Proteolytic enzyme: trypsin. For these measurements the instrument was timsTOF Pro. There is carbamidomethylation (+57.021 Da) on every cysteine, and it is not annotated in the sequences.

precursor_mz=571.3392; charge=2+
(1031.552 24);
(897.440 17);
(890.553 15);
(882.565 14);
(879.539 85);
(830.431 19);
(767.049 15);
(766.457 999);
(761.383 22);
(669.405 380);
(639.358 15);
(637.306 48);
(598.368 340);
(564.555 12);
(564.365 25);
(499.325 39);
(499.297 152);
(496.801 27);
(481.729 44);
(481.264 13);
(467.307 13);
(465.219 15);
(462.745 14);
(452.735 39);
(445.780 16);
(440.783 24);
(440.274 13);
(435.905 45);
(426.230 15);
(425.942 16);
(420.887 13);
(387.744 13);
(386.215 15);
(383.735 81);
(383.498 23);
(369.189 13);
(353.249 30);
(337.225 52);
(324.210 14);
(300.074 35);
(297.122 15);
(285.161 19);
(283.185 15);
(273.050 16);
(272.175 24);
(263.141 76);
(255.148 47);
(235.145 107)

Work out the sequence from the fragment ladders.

In neutral form, the 2+ precursor at m/z 571.3392 has a mass of 1140.664 Da.

y series (read from the C-terminus; start 19.018, water plus a proton):
y2 272.175: +253.157 = a gap (could be P + R, in either order)
y3 386.215: +114.040 = N
y4 499.297: +113.082 = L/I
y5 598.368: +99.071 = V
y6 669.405: +71.037 = A
y7 766.457: +97.052 = P
y8 879.539: +113.082 = L/I
What is left from the last y ion to MH+: 262.13 = a gap (could be V + Y, in either order)

These singly charged ions give only part of the sequence: <262.13>LPAVLN<253.157>. Leu and Ile weigh the same, so both are written L.

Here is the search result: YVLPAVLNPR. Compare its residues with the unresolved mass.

- YV: calculated 262.132, observed 262.13
- PR: calculated 253.154, observed 253.157
Its calculated mass is 1140.666 Da, and the precursor gives 1140.664.

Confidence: 99%
Fragment annotation: 235.145 = a2+ | 255.148 = y2-NH3+ | 263.141 = b2+ | 272.175 = y2+ | 369.189 = y3-NH3+ | 383.735 = y7++ | 386.215 = y3+ | 440.274 = y8++ | 499.297 = y4+ | 598.368 = y5+ | 669.405 = y6+ | 766.457 = y7+ | 879.539 = y8+